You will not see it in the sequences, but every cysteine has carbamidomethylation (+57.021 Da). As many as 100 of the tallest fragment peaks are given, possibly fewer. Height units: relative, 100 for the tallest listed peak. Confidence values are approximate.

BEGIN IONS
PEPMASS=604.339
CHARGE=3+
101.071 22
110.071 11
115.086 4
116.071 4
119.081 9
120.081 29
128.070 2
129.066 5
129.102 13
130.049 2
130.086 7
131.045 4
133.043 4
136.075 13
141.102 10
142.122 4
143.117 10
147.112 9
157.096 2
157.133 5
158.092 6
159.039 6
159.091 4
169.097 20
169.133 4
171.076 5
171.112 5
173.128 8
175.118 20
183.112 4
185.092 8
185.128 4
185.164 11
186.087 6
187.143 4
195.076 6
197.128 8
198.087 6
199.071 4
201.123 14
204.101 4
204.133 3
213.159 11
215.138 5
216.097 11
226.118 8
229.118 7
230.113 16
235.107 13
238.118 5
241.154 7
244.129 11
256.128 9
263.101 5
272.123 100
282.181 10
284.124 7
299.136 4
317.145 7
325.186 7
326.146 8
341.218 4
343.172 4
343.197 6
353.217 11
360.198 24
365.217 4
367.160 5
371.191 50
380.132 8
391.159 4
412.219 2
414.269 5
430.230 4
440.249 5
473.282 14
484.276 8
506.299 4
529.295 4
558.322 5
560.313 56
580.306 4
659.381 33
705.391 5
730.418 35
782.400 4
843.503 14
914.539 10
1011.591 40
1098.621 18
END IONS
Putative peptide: [Carbamyl]-DIVLTQSPALAVSLGQR
Certainty: high
Alternatives: none
Calculated mass: 1809.9949 Da
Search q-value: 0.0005
Neutral mass: 1809.995 Da
Residues whose order the peaks leave open: T5-Q6, G15-Q16
Assigned peaks: {"101.071": "immonium Q", "131.045": "a1", "141.102": "internal PA-28", "143.117": "internal AV-28", "157.096": "internal SP-28", "157.133": "internal AL-28", "158.092": "y1-17", "159.039": "b1", "169.097": "internal PA", "171.112": "internal AV", "173.128": "internal SL-28", "175.118": "y1", "183.112": "internal SL-18", "185.092": "internal SP", "185.128": "internal AL", "185.164": "internal IV-28", "186.087": "internal GQ", "187.143": "internal LT-28", "197.128": "internal LT-18", "198.087": "internal QS-18", "201.123": "internal SL", "213.159": "internal IV", "215.138": "internal LT", "216.097": "internal QS", "230.113": "internal TQ", "238.118": "internal SPA-18", "244.129": "a2", "256.128": "internal SPA", "272.123": "b2", "282.181": "internal PAL", "299.136": "internal TQS-18", "317.145": "internal TQS", "343.172": "y3-17", "343.197": "a3", "353.217": "internal PALA", "360.198": "y3", "371.191": "b3", "430.230": "internal LTQS", "473.282": "y4", "484.276": "b4", "506.299": "y10^2+", "560.313": "y5", "659.381": "y6", "730.418": "y7", "782.400": "b7-18", "843.503": "y8", "914.539": "y9", "1011.591": "y10", "1098.621": "y11"}

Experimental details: The sample is from Rattus norvegicus. Conditions of this sample: method: nanoLC-MS/MS, data-dependent acquisition, label-free. Peptides were produced with trypsin as the protease.